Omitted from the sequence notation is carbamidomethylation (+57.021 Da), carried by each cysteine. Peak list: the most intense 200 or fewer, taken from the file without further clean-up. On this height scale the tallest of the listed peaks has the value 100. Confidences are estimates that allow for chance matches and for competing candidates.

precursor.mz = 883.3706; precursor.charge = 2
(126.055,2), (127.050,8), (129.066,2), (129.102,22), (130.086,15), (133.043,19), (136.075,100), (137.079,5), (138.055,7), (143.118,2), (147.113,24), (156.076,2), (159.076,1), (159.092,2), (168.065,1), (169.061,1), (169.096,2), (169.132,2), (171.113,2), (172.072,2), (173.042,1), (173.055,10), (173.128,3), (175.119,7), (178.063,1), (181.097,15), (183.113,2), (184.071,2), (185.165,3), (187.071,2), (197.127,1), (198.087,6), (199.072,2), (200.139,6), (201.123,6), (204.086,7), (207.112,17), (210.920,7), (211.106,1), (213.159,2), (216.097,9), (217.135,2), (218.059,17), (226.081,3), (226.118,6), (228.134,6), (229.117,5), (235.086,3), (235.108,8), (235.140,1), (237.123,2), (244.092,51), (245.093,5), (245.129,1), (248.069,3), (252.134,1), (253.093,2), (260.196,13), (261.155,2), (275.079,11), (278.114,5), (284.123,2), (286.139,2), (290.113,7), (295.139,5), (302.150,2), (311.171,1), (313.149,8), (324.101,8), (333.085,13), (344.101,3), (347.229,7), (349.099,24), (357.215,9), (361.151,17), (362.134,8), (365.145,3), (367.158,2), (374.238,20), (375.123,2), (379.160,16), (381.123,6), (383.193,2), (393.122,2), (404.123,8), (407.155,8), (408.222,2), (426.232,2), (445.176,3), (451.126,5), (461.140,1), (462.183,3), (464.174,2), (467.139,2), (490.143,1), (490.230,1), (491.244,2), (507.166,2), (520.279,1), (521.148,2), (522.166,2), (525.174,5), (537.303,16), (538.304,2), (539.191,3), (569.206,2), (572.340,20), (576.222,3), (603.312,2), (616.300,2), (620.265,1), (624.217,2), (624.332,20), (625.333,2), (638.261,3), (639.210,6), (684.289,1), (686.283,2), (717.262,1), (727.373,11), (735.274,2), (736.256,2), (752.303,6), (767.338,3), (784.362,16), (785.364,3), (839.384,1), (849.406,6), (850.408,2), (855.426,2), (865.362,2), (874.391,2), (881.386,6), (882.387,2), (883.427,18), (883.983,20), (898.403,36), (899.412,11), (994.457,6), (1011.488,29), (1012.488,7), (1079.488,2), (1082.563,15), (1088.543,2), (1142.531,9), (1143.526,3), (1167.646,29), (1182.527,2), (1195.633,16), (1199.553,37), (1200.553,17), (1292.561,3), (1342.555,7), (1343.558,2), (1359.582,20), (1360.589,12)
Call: GDAYCGMLNCSYNLK
P(correct): 99%
Elemental formula: C73H112N20O25S3
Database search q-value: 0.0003
Neutral mass: 1764.727 Da
Order not shown by the fragments: G1-D2
Peaks accounted for:
Imm-Y 136.075
b3 244.092
y10 1199.553
y7 898.403
y8 1011.488
internal CGM 349.099
y1 147.113
y1-H2O 129.102
y5 624.332
y3 374.238
y11 1359.582
Imm-C(cam) 133.043
internal CG 218.059
y10 M+1 1200.553
internal AY-CO 207.112
a4 379.160
y6 784.362
y4 537.303
y1-NH3 130.086
y2 260.196
y11 M+1 1360.589
y7 M+1 899.412
internal NC 275.079
b2 173.055
a3 216.097
y3-NH3 357.215
y9 1142.531
internal AY 235.108
internal YC 324.101
b4 407.155
y8 M+1 1012.488
y11-NH3 1342.555
internal LN 228.134
y7-NH3 881.386
internal LN-CO 200.139
y8-NH3 994.457
internal YCG 381.123
Imm-Y M+1 137.079
b3 M+1 245.093
internal YN 278.114
internal NCSY 525.174
b3-H2O 226.081
internal CGML 462.183
y6 M+1 785.364
internal SYN 365.145
y6-NH3 767.338
internal CS 248.069
y9 M+1 1143.526
y5 M+1 625.333
y10-NH3 1182.527
y7-NH3 M+1 882.387
y4 M+1 538.304
internal ML-CO 217.135
y11-NH3 M+1 1343.558
internal GML 302.150
internal DA 187.071
internal ML 245.129
internal DA-CO 159.076
y4-NH3 520.279

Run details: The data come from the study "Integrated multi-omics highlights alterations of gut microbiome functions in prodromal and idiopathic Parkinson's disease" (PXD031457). Sample conditions: organism: human gut metagenome; material: feces. Protein cleavage by trypsin. Analysis was carried out on Q Exactive HF.